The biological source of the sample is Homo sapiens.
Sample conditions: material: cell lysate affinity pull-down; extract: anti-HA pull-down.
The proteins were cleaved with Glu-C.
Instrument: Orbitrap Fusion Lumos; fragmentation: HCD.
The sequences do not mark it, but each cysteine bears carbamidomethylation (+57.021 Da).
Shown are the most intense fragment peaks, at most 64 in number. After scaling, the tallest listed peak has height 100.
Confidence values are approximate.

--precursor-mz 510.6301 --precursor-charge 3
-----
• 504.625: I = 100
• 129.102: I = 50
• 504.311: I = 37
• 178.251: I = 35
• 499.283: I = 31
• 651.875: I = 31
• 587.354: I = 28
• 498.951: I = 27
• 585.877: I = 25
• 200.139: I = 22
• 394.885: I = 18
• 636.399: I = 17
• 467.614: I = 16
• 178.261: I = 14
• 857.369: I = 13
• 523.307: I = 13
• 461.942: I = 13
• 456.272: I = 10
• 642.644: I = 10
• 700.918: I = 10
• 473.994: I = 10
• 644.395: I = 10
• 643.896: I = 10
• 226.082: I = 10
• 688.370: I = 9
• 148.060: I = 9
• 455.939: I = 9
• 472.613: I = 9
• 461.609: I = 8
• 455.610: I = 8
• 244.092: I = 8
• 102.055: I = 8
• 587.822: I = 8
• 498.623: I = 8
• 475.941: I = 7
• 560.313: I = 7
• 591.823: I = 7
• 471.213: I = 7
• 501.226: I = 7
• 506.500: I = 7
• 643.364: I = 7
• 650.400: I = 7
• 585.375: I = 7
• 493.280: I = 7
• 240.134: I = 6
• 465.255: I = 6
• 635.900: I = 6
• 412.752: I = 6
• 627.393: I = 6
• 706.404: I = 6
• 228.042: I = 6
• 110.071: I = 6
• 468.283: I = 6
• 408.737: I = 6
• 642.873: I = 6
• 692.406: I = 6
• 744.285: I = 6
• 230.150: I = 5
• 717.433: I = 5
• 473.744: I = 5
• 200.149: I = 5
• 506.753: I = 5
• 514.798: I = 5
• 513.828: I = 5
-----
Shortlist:
  ENLKTKKQQRKE [very high]
PTMs: none; Precursor mass error: -0.0 ppm; Matched intensity: 32%; Organism: Homo sapiens; Precursor neutral mass: 1528.868 Da
Fragment assignments: y1+ = 148.060, y4+ = 560.313, y5+ = 688.370, y6++ = 408.737, y8++ = 523.307, y9++ = 587.354, y10++ = 643.896, y11++ = 700.918, y11+++ = 467.614, b2+ = 244.092, y8-NH3++ = 514.798, y11-NH3++ = 692.406, b2-H2O+ = 226.082, b7-H2O++ = 412.752, a1+ = 102.055, parent-H2O+++ = 504.625, y10++ isotope = 644.395